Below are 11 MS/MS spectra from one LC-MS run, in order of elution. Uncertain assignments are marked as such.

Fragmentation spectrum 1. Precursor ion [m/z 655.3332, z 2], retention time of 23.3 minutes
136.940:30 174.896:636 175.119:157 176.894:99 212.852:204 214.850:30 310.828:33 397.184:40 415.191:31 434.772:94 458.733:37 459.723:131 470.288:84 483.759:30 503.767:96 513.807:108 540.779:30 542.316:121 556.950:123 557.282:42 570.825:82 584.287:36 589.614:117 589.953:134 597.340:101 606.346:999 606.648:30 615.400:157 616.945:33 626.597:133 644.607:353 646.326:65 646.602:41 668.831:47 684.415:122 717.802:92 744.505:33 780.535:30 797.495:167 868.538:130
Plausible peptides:
1. AGGSAALS[Phospho]PSKKR - very strong
Calculated monoisotopic mass: 1308.6551 Da | Precursor error: -2.5 ppm | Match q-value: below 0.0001
Marked peaks:
136.940 30 unknown
174.896 636 unknown
175.119 157 y1
176.894 99 unknown
212.852 204 unknown
214.850 30 unknown
310.828 33 unknown
397.184 40 b6-H2O
415.191 31 b6
434.772 94 y8-H3PO4^2+
458.733 37 unknown
459.723 131 unknown
470.288 84 y9-H3PO4^2+
483.759 30 y8^2+
503.767 96 unknown
513.807 108 y10-H3PO4^2+
540.779 30 unknown
542.316 121 y11-H3PO4^2+
556.950 123 unknown
557.282 42 unknown
570.825 82 y12-H3PO4^2+
584.287 36 unknown
589.614 117 unknown
589.953 134 unknown
597.340 101 unknown
606.346 999 precursor-H3PO4^2+
606.648 30 unknown
615.400 157 y5
616.945 33 unknown
626.597 133 unknown
644.607 353 unknown
646.326 65 precursor-H2O^2+
646.602 41 unknown
668.831 47 unknown
684.415 122 y6-H3PO4
717.802 92 unknown
744.505 33 unknown
780.535 30 unknown
797.495 167 y7-H3PO4
868.538 130 y8-H3PO4

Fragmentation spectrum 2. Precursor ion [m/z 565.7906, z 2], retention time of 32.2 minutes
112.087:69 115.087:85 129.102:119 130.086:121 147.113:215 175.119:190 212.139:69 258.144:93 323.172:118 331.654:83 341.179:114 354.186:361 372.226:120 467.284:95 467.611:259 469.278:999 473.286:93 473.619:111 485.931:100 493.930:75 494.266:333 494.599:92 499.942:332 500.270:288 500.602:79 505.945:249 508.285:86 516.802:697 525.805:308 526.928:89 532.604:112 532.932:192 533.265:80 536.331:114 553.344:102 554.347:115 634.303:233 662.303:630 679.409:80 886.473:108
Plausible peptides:
1. RQS[Phospho]PLPPQK - very strong
Calculated monoisotopic mass: 1129.5645 Da | Precursor error: +1.9 ppm | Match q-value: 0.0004
Marked peaks:
112.087 69 Imm-R-NH3
115.087 85 unknown
129.102 119 y1-H2O
130.086 121 y1-NH3
147.113 215 y1
175.119 190 unknown
212.139 69 unknown
258.144 93 y2-NH3
323.172 118 int(PPQ)
331.654 83 b5^2+
341.179 114 unknown
354.186 361 b3-H3PO4
372.226 120 y3
467.284 95 unknown
467.611 259 unknown
469.278 999 y4
473.286 93 unknown
473.619 111 unknown
485.931 100 unknown
493.930 75 unknown
494.266 333 unknown
494.599 92 unknown
499.942 332 unknown
500.270 288 unknown
500.602 79 unknown
505.945 249 unknown
508.285 86 unknown
516.802 697 precursor-H3PO4^2+
525.805 308 unknown
526.928 89 unknown
532.604 112 unknown
532.932 192 unknown
533.265 80 unknown
536.331 114 unknown
553.344 102 unknown
554.347 115 unknown
634.303 233 a5
662.303 630 b5
679.409 80 y6
886.473 108 unknown

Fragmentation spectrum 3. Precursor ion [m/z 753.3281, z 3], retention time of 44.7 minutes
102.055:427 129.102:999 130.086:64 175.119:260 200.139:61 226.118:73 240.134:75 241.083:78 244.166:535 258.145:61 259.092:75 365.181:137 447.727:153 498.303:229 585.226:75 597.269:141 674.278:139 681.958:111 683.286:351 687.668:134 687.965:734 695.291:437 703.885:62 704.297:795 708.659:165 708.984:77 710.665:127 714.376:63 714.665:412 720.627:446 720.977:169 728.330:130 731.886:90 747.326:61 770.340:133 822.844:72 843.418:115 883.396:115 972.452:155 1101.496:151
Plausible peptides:
1. KAQAVSEEEEEEEGKSSS[Phospho]PK - weak
2. KAQAVSEEEEEEEGKS[Phospho]SSPK - very weak
3. KAQAVSEEEEEEEGKSS[Phospho]SPK - very weak
Same sequence; the site is what is uncertain.
Marked peaks (best match):
102.055 427 Imm-E
129.102 999 y1-H2O
130.086 64 y1-NH3
175.119 260 unknown
200.139 61 b2
226.118 73 unknown
240.134 75 unknown
241.083 78 unknown
244.166 535 y2
258.145 61 unknown
259.092 75 unknown
365.181 137 unknown
447.727 153 unknown
498.303 229 b5
585.226 75 y5
597.269 141 unknown
674.278 139 unknown
681.958 111 unknown
683.286 351 unknown
687.668 134 unknown
687.965 734 unknown
695.291 437 unknown
703.885 62 unknown
704.297 795 unknown
708.659 165 unknown
708.984 77 unknown
710.665 127 unknown
714.376 63 b7
714.665 412 unknown
720.627 446 unknown
720.977 169 unknown
728.330 130 unknown
731.886 90 unknown
747.326 61 precursor-H2O^3+
770.340 133 y7
822.844 72 unknown
843.418 115 b8
883.396 115 unknown
972.452 155 b9
1101.496 151 b10

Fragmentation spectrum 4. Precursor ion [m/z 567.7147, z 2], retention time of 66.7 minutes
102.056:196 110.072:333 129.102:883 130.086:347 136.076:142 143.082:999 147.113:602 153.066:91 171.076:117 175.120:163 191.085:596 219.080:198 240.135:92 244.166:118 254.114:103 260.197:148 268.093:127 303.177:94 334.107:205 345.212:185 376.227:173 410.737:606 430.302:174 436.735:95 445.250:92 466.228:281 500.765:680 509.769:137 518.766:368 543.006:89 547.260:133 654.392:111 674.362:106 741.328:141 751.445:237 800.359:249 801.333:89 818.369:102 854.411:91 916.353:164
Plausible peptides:
1. SMDAMSS[Phospho]PTK - weak
2. SMDAMS[Phospho]SPTK - very weak
Same sequence; the site is what is uncertain.
Marked peaks (best match):
102.056 196 unknown
110.072 333 unknown
129.102 883 y1-H2O
130.086 347 y1-NH3
136.076 142 unknown
143.082 999 unknown
147.113 602 y1
153.066 91 unknown
171.076 117 unknown
175.120 163 unknown
191.085 596 a2
219.080 198 b2
240.135 92 unknown
244.166 118 unknown
254.114 103 unknown
260.197 148 unknown
268.093 127 unknown
303.177 94 unknown
334.107 205 b3
345.212 185 y3
376.227 173 unknown
410.737 606 unknown
430.302 174 unknown
436.735 95 unknown
445.250 92 unknown
466.228 281 unknown
500.765 680 unknown
509.769 137 unknown
518.766 368 unknown
543.006 89 unknown
547.260 133 unknown
654.392 111 unknown
674.362 106 unknown
741.328 141 unknown
751.445 237 unknown
800.359 249 unknown
801.333 89 y7
818.369 102 y8-H3PO4
854.411 91 unknown
916.353 164 y8

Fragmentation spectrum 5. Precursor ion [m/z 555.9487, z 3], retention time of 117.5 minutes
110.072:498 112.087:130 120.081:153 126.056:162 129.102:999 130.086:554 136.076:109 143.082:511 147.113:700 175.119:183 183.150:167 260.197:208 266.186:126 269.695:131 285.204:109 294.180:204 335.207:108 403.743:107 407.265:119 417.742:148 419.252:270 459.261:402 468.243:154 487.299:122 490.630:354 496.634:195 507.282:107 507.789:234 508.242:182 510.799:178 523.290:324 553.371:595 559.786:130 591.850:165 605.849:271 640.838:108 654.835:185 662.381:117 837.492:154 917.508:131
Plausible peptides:
1. RKS[Phospho]LVMHT[Phospho]PPVLK - strong
Calculated monoisotopic mass: 1664.8239 Da | Precursor error: +0.3 ppm | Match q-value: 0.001
Marked peaks:
110.072 498 Imm-H
112.087 130 Imm-R-NH3
120.081 153 unknown
126.056 162 unknown
129.102 999 y1-H2O
130.086 554 y1-NH3
136.076 109 unknown
143.082 511 unknown
147.113 700 y1
175.119 183 unknown
183.150 167 unknown
260.197 208 y2
266.186 126 unknown
269.695 131 unknown
285.204 109 b2
294.180 204 int(PPV)
335.207 108 unknown
403.743 107 unknown
407.265 119 int(PPVL)
417.742 148 b7-H3PO4^2+
419.252 270 unknown
459.261 402 unknown
468.243 154 unknown
487.299 122 unknown
490.630 354 unknown
496.634 195 unknown
507.282 107 unknown
507.789 234 unknown
508.242 182 b8-H3PO4^2+
510.799 178 unknown
523.290 324 precursor-H3PO4^3+
553.371 595 y5
559.786 130 unknown
591.850 165 unknown
605.849 271 unknown
640.838 108 unknown
654.835 185 b11-H3PO4^2+
662.381 117 unknown
837.492 154 unknown
917.508 131 unknown

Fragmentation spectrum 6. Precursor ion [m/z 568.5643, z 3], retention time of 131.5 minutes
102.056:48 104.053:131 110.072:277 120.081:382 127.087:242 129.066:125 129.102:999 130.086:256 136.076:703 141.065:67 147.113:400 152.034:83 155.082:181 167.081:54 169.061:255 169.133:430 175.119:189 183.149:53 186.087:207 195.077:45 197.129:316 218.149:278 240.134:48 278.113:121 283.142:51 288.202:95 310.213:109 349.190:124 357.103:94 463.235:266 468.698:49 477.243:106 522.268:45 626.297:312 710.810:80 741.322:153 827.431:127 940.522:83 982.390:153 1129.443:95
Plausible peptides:
1. GQKYFDS[Phospho]GDYNMAK - very strong
Calculated monoisotopic mass: 1702.6698 Da | Precursor error: +0.7 ppm | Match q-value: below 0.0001
Marked peaks:
102.056 48 unknown
104.053 131 Imm-M
110.072 277 unknown
120.081 382 Imm-F
127.087 242 unknown
129.066 125 unknown
129.102 999 y1-H2O
130.086 256 y1-NH3
136.076 703 Imm-Y
141.065 67 unknown
147.113 400 y1
152.034 83 unknown
155.082 181 unknown
167.081 54 unknown
169.061 255 b2-NH3
169.133 430 unknown
175.119 189 unknown
183.149 53 unknown
186.087 207 b2
195.077 45 unknown
197.129 316 unknown
218.149 278 y2
240.134 48 unknown
278.113 121 int(YN)
283.142 51 unknown
288.202 95 unknown
310.213 109 unknown
349.190 124 y3
357.103 94 unknown
463.235 266 y4
468.698 49 unknown
477.243 106 b4
522.268 45 unknown
626.297 312 y5
710.810 80 y12-H3PO4^2+
741.322 153 y6
827.431 127 unknown
940.522 83 unknown
982.390 153 y9-H3PO4
1129.443 95 unknown

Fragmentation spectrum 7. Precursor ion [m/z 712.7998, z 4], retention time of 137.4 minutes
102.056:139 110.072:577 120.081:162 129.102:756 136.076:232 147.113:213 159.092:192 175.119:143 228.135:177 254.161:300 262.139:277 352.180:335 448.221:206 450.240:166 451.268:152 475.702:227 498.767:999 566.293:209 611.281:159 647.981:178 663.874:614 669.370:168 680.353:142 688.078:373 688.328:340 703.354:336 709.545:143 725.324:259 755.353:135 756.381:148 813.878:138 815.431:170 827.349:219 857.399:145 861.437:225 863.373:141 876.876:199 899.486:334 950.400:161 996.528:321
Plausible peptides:
1. IGHHSTSDDSSAYRS[Phospho]VDEVNYWDK - moderate
Marked peaks:
102.056 139 Imm-E
110.072 577 Imm-H
120.081 162 unknown
129.102 756 y1-H2O
136.076 232 Imm-Y
147.113 213 y1
159.092 192 Imm-W
175.119 143 unknown
228.135 177 unknown
254.161 300 unknown
262.139 277 y2
352.180 335 unknown
448.221 206 y3
450.240 166 unknown
451.268 152 unknown
475.702 227 b9^2+
498.767 999 unknown
566.293 209 unknown
611.281 159 y4
647.981 178 unknown
663.874 614 unknown
669.370 168 unknown
680.353 142 unknown
688.078 373 unknown
688.328 340 unknown
703.354 336 unknown
709.545 143 unknown
725.324 259 y5
755.353 135 unknown
756.381 148 unknown
813.878 138 y13-H3PO4^2+
815.431 170 unknown
827.349 219 y12^2+
857.399 145 y14-H3PO4^2+
861.437 225 unknown
863.373 141 unknown
876.876 199 unknown
899.486 334 unknown
950.400 161 b9
996.528 321 unknown

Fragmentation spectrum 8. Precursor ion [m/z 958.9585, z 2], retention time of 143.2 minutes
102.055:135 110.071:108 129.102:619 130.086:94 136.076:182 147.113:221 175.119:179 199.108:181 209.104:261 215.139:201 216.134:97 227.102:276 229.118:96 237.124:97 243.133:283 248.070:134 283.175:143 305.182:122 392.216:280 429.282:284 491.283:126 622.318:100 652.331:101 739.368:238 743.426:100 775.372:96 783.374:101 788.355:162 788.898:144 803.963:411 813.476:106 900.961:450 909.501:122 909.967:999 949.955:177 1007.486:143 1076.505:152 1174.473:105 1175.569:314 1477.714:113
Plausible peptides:
1. ELVSSKVS[Phospho]GAQEMVSSAK - very strong
Calculated monoisotopic mass: 1915.8962 Da | Precursor error: +3.3 ppm | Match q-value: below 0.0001
Marked peaks:
102.055 135 a1
110.071 108 unknown
129.102 619 y1-H2O
130.086 94 y1-NH3
136.076 182 unknown
147.113 221 y1
175.119 179 unknown
199.108 181 unknown
209.104 261 unknown
215.139 201 a2
216.134 97 int(SK)
227.102 276 unknown
229.118 96 unknown
237.124 97 unknown
243.133 283 b2
248.070 134 unknown
283.175 143 unknown
305.182 122 y3
392.216 280 y4
429.282 284 unknown
491.283 126 y5
622.318 100 y6
652.331 101 y13-H3PO4^2+
739.368 238 y15-H3PO4^2+
743.426 100 b7
775.372 96 unknown
783.374 101 unknown
788.355 162 y15^2+
788.898 144 y16-H3PO4^2+
803.963 411 unknown
813.476 106 unknown
900.961 450 unknown
909.501 122 unknown
909.967 999 precursor-H3PO4^2+
949.955 177 precursor-H2O^2+
1007.486 143 y10
1076.505 152 y11-H3PO4
1174.473 105 y11
1175.569 314 y12-H3PO4
1477.714 113 y15-H3PO4

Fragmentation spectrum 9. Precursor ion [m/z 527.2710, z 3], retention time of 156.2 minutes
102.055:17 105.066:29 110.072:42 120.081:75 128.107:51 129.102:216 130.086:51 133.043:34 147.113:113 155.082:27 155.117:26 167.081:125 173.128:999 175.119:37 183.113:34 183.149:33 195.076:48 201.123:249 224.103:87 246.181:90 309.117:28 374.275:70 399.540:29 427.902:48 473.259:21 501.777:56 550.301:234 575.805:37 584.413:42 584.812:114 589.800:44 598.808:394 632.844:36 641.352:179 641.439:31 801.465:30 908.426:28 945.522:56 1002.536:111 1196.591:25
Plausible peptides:
1. SILS[Phospho]PGGSC[Carbamidomethyl]GPIKVK - very strong
Calculated monoisotopic mass: 1578.7841 Da | Precursor error: +4.5 ppm | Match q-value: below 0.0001
Marked peaks:
102.055 17 unknown
105.066 29 unknown
110.072 42 unknown
120.081 75 unknown
128.107 51 unknown
129.102 216 y1-H2O
130.086 51 y1-NH3
133.043 34 Imm-C(cam)
147.113 113 y1
155.082 27 int(PG)
155.117 26 unknown
167.081 125 unknown
173.128 999 a2
175.119 37 unknown
183.113 34 b2-H2O
183.149 33 unknown
195.076 48 unknown
201.123 249 b2
224.103 87 unknown
246.181 90 y2
309.117 28 unknown
374.275 70 y3
399.540 29 unknown
427.902 48 unknown
473.259 21 y9^2+
501.777 56 y10^2+
550.301 234 y11^2+
575.805 37 unknown
584.413 42 y5
584.812 114 y12-H3PO4^2+
589.800 44 unknown
598.808 394 unknown
632.844 36 unknown
641.352 179 y13-H3PO4^2+
641.439 31 y6
801.465 30 y7
908.426 28 unknown
945.522 56 y9
1002.536 111 y10
1196.591 25 unknown

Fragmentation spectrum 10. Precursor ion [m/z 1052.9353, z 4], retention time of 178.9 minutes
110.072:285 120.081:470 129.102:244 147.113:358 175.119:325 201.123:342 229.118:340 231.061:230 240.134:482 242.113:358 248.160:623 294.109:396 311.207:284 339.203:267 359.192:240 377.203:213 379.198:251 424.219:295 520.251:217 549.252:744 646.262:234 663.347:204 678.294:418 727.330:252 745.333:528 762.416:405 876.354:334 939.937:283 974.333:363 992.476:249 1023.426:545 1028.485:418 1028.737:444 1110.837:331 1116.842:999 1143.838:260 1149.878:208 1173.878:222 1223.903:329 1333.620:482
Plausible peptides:
1. VESSENVPSPTHPPVVINAADDDEDDDDQFS[Phospho]EEGDETK - strong
Calculated monoisotopic mass: 4207.7027 Da | Precursor error: +2.2 ppm | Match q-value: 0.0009
Marked peaks:
110.072 285 Imm-H
120.081 470 Imm-F
129.102 244 y1-H2O
147.113 358 y1
175.119 325 unknown
201.123 342 a2
229.118 340 b2
231.061 230 int(DD)
240.134 482 unknown
242.113 358 unknown
248.160 623 y2
294.109 396 unknown
311.207 284 unknown
339.203 267 unknown
359.192 240 y3-H2O
377.203 213 y3
379.198 251 unknown
424.219 295 unknown
520.251 217 int(PSPTH)
549.252 744 y5
646.262 234 b6
663.347 204 unknown
678.294 418 y6
727.330 252 b7-H2O
745.333 528 b7
762.416 405 unknown
876.354 334 y8-H3PO4
939.937 283 unknown
974.333 363 y8
992.476 249 unknown
1023.426 545 y9-H3PO4
1028.485 418 unknown
1028.737 444 unknown
1110.837 331 unknown
1116.842 999 unknown
1143.838 260 unknown
1149.878 208 unknown
1173.878 222 unknown
1223.903 329 unknown
1333.620 482 unknown

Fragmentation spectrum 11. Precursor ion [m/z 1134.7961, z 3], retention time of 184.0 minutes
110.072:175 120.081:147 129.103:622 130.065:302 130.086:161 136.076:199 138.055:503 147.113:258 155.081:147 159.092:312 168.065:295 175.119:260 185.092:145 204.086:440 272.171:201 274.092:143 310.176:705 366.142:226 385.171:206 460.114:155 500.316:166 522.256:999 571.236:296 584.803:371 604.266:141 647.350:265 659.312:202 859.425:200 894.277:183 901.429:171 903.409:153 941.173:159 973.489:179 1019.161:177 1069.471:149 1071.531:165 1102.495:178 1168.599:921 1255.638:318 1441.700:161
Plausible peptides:
1. C[Carbamidomethyl]DDS[Phospho]PRT[Phospho]PSNTPSAEADWSPGLELHPDYK - weak
2. C[Carbamidomethyl]DDS[Phospho]PRTPSNT[Phospho]PSAEADWSPGLELHPDYK - very weak
3. C[Carbamidomethyl]DDS[Phospho]PRTPSNTPS[Phospho]AEADWSPGLELHPDYK - very weak
4. C[Carbamidomethyl]DDS[Phospho]PRTPS[Phospho]NTPSAEADWSPGLELHPDYK - very weak
Same sequence; the site is what is uncertain.
Marked peaks (best match):
110.072 175 Imm-H
120.081 147 unknown
129.103 622 y1-H2O
130.065 302 unknown
130.086 161 y1-NH3
136.076 199 Imm-Y
138.055 503 unknown
147.113 258 y1
155.081 147 int(PG)
159.092 312 Imm-W
168.065 295 unknown
175.119 260 unknown
185.092 145 int(PS)
204.086 440 unknown
272.171 201 unknown
274.092 143 unknown
310.176 705 y2
366.142 226 unknown
385.171 206 int(PSAE)
460.114 155 b4-H3PO4
500.316 166 unknown
522.256 999 y4
571.236 296 int(PSAEAD)
584.803 371 y10^2+
604.266 141 unknown
647.350 265 int(PGLELH)
659.312 202 y5
859.425 200 unknown
894.277 183 b7-H3PO4
901.429 171 unknown
903.409 153 unknown
941.173 159 unknown
973.489 179 unknown
1019.161 177 unknown
1069.471 149 unknown
1071.531 165 unknown
1102.495 178 unknown
1168.599 921 y10
1255.638 318 y11
1441.700 161 y12

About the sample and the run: The sample was taken from Homo sapiens. Conditions of this sample: health: multiple myeloma; strain: MM.1S; extract: phosphopeptide enrichment (Fe3+-IMAC). Protein digestion was performed with trypsin. For these measurements the instrument was Q Exactive Plus and fragmentation was done by HCD.